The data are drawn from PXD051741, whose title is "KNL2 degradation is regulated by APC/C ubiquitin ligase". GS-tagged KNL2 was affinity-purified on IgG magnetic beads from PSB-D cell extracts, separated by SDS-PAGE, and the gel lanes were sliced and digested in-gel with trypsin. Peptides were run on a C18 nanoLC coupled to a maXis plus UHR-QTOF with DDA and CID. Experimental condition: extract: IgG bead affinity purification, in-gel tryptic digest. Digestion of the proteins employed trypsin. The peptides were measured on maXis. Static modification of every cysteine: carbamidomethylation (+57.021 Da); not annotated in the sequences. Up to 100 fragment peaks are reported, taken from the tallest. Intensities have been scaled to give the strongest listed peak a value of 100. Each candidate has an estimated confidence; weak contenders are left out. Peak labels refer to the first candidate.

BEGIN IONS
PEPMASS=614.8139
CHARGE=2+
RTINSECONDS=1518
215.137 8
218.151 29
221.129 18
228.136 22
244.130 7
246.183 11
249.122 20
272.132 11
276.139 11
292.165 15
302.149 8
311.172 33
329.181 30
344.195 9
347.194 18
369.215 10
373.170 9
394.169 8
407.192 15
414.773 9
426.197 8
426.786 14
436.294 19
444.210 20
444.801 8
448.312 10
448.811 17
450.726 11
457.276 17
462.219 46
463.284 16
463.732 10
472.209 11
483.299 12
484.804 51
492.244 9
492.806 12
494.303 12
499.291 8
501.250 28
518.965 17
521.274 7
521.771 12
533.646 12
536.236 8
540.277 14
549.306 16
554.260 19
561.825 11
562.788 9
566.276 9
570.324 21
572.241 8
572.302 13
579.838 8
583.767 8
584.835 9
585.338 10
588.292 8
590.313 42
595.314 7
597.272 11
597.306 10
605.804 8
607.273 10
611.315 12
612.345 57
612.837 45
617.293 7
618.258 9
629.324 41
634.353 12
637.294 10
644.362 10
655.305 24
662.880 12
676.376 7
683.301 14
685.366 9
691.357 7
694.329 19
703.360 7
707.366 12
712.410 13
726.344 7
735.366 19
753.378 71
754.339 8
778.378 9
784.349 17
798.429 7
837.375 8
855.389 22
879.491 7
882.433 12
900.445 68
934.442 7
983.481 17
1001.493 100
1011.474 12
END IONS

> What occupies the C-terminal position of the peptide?
K, lysine.

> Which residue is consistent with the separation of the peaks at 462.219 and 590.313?
The separation is 128.094, consistent with lysine (K) at residue mass 128.095.

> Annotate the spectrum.
ion	m/z
y2	218.151
b2	228.136
b3-H2O	311.172
b3	329.181
y3	347.194
int(KDE)	373.170
int(YKD)	407.192
y4-H2O	444.210
y7++	450.726
y4	462.219
y8-H2O++	492.244
y8++	501.250
int(YKDE)	536.236
int(TFYK)	540.277
int(FYKD)	554.260
y5-H2O	572.302
y5	590.313
p-H2O++	605.804
y6-H2O	735.366
y6	753.378
b7	882.433
y7	900.445
y8-H2O	983.481
y8	1001.493
b8	1011.474

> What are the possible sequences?
NLTFYKDEAK
Confidence: 0.99

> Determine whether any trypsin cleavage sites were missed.
After K6; 1 in total.